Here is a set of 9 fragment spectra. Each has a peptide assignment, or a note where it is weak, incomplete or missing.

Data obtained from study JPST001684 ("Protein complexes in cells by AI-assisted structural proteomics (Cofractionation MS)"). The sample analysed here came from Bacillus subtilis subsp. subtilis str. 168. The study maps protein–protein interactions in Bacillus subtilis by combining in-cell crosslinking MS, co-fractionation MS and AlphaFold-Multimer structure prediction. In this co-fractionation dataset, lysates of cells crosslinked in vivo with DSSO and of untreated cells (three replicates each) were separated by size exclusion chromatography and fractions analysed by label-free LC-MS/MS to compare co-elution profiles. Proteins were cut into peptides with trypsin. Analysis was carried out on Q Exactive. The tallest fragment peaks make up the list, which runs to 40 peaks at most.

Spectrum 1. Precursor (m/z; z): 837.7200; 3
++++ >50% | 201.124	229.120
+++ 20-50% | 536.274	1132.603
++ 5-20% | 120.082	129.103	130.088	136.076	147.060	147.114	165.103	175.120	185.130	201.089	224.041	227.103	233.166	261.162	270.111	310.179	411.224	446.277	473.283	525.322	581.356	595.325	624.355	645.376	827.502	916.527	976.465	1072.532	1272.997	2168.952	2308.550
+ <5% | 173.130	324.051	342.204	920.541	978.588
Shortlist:
- DIISMC[+71.0371]DDLFAAHGDWLPEYK via the M+1 peak 0.90
Source protein: Alpha-galactosidase (melA, O34645)
Assigned peaks: 120.082 imm F, 129.103 y1-18, 130.088 y1-17, 136.076 imm Y, 147.114 y1, 201.124 a2, 227.103 internal PE, 229.120 b2, 233.166 internal LF-28, 261.162 internal LF, 310.179 y2, 342.204 b3, 411.224 b4-18, 536.274 y4, 2168.952 y18

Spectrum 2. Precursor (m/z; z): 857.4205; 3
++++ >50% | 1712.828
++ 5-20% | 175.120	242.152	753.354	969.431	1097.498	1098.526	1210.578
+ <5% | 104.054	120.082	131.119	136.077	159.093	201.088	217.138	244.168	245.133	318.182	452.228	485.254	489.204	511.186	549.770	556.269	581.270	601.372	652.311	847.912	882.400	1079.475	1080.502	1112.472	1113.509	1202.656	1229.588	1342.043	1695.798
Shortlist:
- LQSEAQQLAEM(ox)ILQSETAENYR via the M+2 peak 0.90
Mods: oxidation on M11; Source protein: Regulatory protein YlbF (ylbF, O34412)
Assigned peaks: 104.054 imm M, 136.077 imm Y, 175.120 y1, 242.152 b2, 452.228 y3, 581.270 y4, 652.311 y5, 753.354 y6, 882.400 y7, 969.431 y8, 1079.475 y9-18, 1097.498 y9, 1210.578 y10

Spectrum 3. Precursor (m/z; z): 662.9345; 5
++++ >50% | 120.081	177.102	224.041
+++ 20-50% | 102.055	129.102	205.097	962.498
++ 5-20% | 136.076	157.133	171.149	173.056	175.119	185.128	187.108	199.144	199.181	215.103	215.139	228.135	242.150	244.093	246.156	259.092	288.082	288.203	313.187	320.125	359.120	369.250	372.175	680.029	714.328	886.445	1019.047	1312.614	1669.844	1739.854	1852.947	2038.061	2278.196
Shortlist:
- GFDGDALEEVGAIIALALKN(deam)HEDEGKLEEAR 0.85
Mods: deamidation on N20; Source protein: Serine hydroxymethyltransferase (glyA, P39148)
Assigned peaks: 102.055 imm E, 120.081 imm F, 157.133 internal AL-28, 173.056 internal DG, 175.119 y1, 177.102 a2, 185.128 internal AL, 205.097 b2, 228.135 internal VGA, 242.150 internal GAI, 244.093 internal GDA, 246.156 y2, 259.092 internal EE, 288.082 internal DGD, 320.125 b3, 359.120 internal DGDA, 369.250 internal AIIA, 372.175 internal LEE, 714.328 y12^2+, 962.498 y17^2+, 1019.047 y18^2+, 1312.614 y11, 1739.854 y15, 1852.947 y16, 2278.196 y21

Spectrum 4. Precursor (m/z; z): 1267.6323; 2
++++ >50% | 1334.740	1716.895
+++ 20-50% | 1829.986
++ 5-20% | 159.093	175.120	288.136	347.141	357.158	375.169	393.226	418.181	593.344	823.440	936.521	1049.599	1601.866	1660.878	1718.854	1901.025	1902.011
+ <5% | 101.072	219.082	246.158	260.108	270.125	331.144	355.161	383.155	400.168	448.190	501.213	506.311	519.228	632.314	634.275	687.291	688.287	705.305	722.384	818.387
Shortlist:
- WTSMQAIDN(-nh3)GIPSTIITESLFAR 0.70
Assigned peaks: 101.072 imm Q, 159.093 imm W, 175.120 y1, 219.082 internal SM, 246.158 y2, 260.108 internal MQ, 270.125 b2-18, 288.136 b2, 331.144 internal MQA, 347.141 internal SMQ, 357.158 b3-18, 375.169 b3, 383.155 internal IDN(-nh3)G, 393.226 y3, 418.181 internal SMQA, 448.190 internal TSMQ, 506.311 y4, 593.344 y5, 634.275 b5, 687.291 b6-18, 688.287 b6-17, 705.305 b6, 722.384 y6, 818.387 b7, 823.440 y7, 936.521 y8, 1049.599 y9, 1334.740 y12, 1601.866 y15, 1716.895 y16, 1829.986 y17, 1901.025 y18

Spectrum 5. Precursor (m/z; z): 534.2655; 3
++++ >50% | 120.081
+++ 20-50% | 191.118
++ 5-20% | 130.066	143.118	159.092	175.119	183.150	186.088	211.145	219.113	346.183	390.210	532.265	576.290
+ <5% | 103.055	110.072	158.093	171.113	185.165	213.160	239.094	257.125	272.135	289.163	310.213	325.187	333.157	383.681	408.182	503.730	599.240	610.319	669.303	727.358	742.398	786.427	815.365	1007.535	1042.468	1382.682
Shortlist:
- FANAIFEPLWTNR with a sodium ion in place of a proton (+21.982 Da); the site is not settled 0.90
Source protein: Glucose-6-phosphate 1-dehydrogenase (zwf, P54547)
Assigned peaks: 120.081 imm F, 158.093 y1-17, 159.092 imm W, 175.119 y1, 183.150 internal PL-28, 186.088 internal AN, 191.118 a2, 211.145 internal PL, 219.113 b2, 257.125 internal ANA, 272.135 y2-17, 289.163 y2, 333.157 b3, 390.210 y3, 576.290 y4, 727.358 y12^2+, 786.427 y6, 815.365 b7, 1382.682 y11

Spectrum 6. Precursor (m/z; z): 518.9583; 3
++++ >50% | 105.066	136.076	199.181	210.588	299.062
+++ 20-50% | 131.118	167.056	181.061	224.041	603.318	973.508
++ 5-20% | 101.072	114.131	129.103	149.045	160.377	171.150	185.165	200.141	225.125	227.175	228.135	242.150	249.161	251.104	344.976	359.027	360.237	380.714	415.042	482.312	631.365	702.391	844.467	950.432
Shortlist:
- LQQVIEAAVQN(deam)GRK 0.85
Mods: deamidation on N11; Source protein: Ribonuclease J1 (rnjA, Q45493)
Assigned peaks: 101.072 imm Q, 129.103 y1-18, 225.125 b2-17, 242.150 b2, 360.237 y3, 603.318 y5, 702.391 y6, 844.467 y8, 973.508 y9

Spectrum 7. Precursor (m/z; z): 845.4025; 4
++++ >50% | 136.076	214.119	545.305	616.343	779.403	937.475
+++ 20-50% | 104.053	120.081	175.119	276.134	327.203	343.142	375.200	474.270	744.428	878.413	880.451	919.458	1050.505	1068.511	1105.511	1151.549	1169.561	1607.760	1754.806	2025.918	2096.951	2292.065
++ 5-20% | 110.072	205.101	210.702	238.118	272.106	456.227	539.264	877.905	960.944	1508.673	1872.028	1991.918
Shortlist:
- VNLIGEHTDYN[+0.9840]GGHVFPC[+71.0371]ALTMGTYAAVAER 0.75
Assigned peaks: 104.053 imm M, 110.072 imm H, 120.081 imm F, 136.076 imm Y, 175.119 y1, 214.119 b2, 272.106 internal PC[+71.0371], 327.203 b3, 343.142 internal PC[+71.0371]A, 375.200 y3, 456.227 internal PC[+71.0371]AL, 474.270 y4, 545.305 y5, 616.343 y6, 779.403 y7, 877.905 b16^2+, 878.413 b16^2+ isotope, 880.451 y8, 919.458 y9-18, 937.475 y9, 1050.505 y10-18, 1068.511 y10, 1105.511 b20^2+, 1151.549 y11-18, 1169.561 y11, 1508.673 b14, 1607.760 b15, 1754.806 b16, 2025.918 b18, 2096.951 b19

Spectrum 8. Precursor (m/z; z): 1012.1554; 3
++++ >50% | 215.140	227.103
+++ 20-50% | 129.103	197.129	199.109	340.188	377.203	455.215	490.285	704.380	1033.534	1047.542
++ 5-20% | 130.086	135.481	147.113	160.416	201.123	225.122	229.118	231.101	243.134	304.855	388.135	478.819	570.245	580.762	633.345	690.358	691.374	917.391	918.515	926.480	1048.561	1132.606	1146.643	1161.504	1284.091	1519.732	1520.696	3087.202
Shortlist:
- ELPELDDEFAKDIDEEVETLAE(me)LTEK 0.40
Assigned peaks: 129.103 y1-18, 130.086 y1-17, 147.113 y1, 199.109 internal PE-28, 201.123 internal LD-28, 215.140 a2, 225.122 b2-18, 227.103 internal PE, 229.118 internal LD, 243.134 b2, 340.188 b3, 377.203 y3, 455.215 internal PELD, 490.285 y4, 633.345 y5, 704.380 y6, 918.515 y8, 1047.542 y9, 1146.643 y10, 1519.732 y13

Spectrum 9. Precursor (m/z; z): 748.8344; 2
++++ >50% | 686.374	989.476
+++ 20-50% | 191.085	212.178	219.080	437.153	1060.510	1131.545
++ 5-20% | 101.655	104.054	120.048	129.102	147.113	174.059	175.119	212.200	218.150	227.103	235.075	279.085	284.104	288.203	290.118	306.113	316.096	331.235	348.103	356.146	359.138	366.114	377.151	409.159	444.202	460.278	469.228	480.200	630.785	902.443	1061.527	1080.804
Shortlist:
- M(ox)SMAASTDPEELAK 0.60
- MSM(ox)AASTDPEELAK 0.35
Source protein: Aryl-phospho-beta-D-glucosidase BglH (bglH, P40740)
Assigned peaks, taking the likeliest candidate: 104.054 imm M, 120.048 a1, 129.102 y1-18, 147.113 y1, 191.085 internal SM-28, 218.150 y2, 219.080 internal SM, 227.103 internal PE, 235.075 b2, 290.118 internal SMA, 331.235 y3, 348.103 b3-18, 356.146 internal PEE, 366.114 b3, 409.159 a4, 437.153 b4, 460.278 y4, 469.228 internal PEEL, 686.374 y6, 902.443 y8, 989.476 y9, 1060.510 y10, 1131.545 y11